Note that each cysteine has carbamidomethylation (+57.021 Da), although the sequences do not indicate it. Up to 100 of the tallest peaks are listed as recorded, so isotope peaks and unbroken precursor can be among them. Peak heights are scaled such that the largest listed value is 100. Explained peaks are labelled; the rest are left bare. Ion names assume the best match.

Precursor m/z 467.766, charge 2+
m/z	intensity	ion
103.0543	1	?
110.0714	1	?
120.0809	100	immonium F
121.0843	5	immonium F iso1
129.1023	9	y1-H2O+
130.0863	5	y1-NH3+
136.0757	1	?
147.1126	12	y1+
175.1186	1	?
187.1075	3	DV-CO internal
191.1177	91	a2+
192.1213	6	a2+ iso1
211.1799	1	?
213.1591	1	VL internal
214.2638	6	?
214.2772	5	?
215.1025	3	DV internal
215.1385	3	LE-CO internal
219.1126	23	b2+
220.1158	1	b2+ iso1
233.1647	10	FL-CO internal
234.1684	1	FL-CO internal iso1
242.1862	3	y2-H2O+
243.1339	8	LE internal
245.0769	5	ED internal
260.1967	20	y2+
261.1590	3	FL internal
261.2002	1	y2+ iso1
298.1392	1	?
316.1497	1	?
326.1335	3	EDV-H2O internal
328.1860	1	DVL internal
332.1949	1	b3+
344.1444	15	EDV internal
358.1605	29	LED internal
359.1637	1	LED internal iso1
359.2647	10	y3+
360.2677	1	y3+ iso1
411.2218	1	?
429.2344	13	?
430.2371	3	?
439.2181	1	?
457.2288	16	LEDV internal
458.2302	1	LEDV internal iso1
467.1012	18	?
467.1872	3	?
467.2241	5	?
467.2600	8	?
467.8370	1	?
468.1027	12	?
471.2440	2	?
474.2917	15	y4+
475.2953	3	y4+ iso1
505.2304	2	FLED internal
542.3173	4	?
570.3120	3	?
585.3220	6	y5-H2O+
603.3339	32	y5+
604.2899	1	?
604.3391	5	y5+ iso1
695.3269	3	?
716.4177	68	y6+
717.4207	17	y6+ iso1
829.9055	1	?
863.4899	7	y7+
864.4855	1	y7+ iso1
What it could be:
  AFLEDVLK | 0.99
PTMs: none
Monoisotopic mass: 933.5171 Da
Intensity explained: 85%
Bonds covered: 7 of 7
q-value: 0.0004
From protein: ATP synthase subunit b (atpF, B9L7Y3)
Position in protein: 143-150
Measured neutral mass: 933.517 Da
Order not fixed by the main ion series: none

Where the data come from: The origin of the sample is Nautilia sp. PV-1. The peptides result from digestion with trypsin. Mass spectrometer used: Q Exactive HF.